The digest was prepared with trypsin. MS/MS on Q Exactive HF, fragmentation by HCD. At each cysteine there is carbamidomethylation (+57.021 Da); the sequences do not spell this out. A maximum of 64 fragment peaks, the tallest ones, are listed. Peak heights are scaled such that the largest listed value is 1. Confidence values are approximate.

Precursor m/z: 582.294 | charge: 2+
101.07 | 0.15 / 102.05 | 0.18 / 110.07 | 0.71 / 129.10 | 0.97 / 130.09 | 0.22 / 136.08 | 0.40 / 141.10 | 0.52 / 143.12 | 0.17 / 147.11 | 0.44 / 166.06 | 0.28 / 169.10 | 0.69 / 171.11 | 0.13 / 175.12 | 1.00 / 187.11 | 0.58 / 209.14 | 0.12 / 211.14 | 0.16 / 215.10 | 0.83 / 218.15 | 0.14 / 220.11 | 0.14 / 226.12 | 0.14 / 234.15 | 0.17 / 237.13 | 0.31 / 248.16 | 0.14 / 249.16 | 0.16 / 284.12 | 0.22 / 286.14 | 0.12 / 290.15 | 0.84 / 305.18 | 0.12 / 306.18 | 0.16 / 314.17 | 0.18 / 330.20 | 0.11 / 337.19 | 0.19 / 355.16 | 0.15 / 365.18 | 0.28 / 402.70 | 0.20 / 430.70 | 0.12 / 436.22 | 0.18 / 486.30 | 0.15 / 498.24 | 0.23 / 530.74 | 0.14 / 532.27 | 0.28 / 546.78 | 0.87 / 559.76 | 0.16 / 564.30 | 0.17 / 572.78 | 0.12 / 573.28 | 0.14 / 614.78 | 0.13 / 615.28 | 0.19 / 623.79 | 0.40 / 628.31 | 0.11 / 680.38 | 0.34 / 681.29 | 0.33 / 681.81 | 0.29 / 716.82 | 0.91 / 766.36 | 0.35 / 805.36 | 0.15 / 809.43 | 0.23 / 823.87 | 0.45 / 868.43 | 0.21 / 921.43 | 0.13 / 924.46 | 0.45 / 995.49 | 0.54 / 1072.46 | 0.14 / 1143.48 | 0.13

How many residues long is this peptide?
A total of 11 residues.

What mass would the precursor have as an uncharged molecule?
The expression (m/z − 1.00728) × 2 evaluates to 1162.573 Da.

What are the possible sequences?
#1 APADEGHRPLT (almost certain)

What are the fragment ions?
330.20 [y(3)], 486.30 [y(4)], 680.38 [y(6)], 809.43 [y(7)], 924.46 [y(8)], 995.49 [y(9)], 498.24 [y(9)^2+], 546.78 [y(10)^2+], 169.10 [b(2)], 355.16 [b(4)], 102.05 [y(1)-18], 141.10 [a(2)], 284.12 [internal PAD], 110.07 [Imm-H]

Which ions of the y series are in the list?
y3, y4, y6, y7, y8, y9 and y10.

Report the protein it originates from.
Small integral membrane protein 13 (SMIM13, P0DJ93), residues 81 to 91.

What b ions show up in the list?
b2 and b4.